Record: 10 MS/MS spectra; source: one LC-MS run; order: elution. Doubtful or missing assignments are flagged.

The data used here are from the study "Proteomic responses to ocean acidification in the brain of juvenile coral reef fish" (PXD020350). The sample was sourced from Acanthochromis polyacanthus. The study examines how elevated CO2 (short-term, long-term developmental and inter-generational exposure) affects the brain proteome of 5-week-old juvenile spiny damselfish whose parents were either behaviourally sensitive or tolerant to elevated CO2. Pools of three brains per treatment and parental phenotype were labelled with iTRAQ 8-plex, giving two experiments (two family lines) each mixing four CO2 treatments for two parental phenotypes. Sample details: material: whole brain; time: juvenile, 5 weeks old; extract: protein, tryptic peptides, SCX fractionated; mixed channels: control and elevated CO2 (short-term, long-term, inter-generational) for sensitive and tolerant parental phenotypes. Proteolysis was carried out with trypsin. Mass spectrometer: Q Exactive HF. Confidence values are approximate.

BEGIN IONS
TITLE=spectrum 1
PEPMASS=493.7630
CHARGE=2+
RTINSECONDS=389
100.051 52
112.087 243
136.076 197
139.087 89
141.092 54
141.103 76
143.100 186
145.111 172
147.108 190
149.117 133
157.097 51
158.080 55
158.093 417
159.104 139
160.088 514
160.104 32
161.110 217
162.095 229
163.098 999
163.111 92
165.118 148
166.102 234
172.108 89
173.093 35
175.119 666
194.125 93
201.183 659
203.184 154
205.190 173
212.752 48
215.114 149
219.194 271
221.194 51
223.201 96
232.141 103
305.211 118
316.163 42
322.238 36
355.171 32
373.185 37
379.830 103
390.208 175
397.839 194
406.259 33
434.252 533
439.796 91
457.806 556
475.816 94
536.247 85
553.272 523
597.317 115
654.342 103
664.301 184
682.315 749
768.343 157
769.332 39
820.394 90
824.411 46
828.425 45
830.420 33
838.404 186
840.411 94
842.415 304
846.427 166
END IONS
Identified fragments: none made
Candidate peptides: unassigned

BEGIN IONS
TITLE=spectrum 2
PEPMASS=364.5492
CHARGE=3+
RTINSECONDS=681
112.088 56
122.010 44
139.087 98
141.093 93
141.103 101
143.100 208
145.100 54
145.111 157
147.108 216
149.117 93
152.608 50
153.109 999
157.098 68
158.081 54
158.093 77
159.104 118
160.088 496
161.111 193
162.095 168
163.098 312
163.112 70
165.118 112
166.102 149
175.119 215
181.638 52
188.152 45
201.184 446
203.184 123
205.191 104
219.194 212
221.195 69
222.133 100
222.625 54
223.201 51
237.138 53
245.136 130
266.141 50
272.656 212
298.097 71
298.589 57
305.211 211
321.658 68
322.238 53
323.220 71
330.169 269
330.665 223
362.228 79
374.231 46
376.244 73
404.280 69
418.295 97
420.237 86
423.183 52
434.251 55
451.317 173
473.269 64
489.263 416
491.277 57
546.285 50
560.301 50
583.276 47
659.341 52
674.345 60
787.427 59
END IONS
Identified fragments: none made
Candidate peptides: no peptide assigned

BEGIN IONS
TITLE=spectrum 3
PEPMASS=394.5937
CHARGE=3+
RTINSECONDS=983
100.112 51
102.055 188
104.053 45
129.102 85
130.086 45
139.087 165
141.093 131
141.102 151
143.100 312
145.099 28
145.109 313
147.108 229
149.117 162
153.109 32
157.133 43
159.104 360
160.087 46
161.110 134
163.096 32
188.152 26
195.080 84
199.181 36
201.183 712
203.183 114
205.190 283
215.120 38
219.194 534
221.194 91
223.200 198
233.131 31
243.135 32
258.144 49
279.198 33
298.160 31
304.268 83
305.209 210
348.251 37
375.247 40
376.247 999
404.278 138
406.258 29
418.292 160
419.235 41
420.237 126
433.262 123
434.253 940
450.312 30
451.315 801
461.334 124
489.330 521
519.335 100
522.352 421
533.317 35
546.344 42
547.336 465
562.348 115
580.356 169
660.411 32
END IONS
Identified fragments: none made
Candidate peptides: no peptide assigned

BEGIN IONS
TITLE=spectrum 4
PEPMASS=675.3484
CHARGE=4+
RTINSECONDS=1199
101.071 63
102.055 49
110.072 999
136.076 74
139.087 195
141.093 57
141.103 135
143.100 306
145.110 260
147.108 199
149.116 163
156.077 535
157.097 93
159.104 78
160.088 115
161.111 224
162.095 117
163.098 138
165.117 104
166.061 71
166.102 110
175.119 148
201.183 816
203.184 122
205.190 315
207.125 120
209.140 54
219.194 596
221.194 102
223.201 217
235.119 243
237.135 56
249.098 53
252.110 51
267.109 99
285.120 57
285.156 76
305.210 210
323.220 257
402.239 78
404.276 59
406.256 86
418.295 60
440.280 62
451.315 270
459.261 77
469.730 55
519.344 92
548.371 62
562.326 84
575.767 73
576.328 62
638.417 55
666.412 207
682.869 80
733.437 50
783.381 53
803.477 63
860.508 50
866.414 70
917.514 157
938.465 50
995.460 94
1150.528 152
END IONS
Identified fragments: none made
Candidate peptides: unknown

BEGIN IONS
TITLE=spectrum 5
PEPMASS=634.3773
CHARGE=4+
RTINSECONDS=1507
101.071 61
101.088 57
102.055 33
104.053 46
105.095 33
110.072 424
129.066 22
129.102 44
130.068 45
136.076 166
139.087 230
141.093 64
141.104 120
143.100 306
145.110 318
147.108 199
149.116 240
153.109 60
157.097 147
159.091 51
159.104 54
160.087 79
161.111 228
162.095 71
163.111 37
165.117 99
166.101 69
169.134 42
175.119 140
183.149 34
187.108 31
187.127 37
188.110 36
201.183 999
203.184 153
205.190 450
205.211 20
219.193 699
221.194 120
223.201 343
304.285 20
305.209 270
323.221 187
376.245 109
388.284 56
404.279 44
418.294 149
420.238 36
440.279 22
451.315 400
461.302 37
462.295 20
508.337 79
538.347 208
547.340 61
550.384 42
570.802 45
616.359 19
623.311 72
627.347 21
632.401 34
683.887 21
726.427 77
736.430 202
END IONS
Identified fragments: none made
Candidate peptides: no confident match

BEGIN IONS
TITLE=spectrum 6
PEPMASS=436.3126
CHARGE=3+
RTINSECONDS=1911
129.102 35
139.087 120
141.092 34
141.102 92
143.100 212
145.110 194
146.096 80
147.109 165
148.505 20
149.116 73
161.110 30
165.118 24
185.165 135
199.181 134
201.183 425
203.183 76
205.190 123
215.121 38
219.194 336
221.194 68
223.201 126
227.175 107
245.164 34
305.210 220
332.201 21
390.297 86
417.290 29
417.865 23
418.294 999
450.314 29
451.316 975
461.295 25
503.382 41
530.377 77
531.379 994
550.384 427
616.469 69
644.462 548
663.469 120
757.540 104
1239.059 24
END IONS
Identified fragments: none made
Candidate peptides: no reliable match

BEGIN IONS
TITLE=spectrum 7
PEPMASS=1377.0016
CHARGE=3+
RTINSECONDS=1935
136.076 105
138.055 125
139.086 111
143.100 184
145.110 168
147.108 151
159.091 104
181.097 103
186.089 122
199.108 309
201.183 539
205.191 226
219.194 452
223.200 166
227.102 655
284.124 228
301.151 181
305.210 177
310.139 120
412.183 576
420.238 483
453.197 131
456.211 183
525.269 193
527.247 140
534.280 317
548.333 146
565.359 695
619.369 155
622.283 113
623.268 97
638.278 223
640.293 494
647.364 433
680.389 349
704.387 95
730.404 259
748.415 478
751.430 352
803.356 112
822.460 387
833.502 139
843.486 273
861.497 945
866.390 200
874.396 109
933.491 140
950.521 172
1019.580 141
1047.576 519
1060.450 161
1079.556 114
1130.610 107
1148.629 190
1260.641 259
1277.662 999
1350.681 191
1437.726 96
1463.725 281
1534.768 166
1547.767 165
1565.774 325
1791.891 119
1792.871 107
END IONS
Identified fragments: none made
Candidate peptides: no reliable match

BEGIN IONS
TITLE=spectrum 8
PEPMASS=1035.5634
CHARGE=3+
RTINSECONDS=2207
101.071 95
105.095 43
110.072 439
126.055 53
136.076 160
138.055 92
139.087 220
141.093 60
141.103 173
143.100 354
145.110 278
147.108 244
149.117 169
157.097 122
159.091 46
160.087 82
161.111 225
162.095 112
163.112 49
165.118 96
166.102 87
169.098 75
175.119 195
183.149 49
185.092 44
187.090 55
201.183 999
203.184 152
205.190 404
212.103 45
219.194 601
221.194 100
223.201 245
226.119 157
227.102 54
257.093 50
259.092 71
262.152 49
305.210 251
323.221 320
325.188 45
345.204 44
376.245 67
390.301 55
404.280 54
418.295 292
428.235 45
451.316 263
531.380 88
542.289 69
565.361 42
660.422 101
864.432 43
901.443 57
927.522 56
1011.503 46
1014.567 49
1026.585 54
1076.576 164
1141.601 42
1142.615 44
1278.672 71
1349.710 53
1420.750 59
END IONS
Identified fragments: none made
Candidate peptides: unassigned

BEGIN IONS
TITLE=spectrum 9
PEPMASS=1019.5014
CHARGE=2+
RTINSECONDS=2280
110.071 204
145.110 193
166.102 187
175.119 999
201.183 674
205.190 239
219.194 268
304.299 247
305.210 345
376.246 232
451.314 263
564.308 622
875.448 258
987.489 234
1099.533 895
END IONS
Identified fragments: none made
Candidate peptides: not identified

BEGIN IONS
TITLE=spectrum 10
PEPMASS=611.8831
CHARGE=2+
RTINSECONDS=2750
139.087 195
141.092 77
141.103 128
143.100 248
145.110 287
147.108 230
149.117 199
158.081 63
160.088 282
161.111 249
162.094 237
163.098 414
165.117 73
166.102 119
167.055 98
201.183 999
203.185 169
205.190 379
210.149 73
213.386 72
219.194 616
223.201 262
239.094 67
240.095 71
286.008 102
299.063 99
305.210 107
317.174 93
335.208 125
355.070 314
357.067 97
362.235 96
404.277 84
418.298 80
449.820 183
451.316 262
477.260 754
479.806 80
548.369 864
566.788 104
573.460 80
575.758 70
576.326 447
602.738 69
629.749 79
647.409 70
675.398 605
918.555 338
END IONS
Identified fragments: none made
Candidate peptides: unknown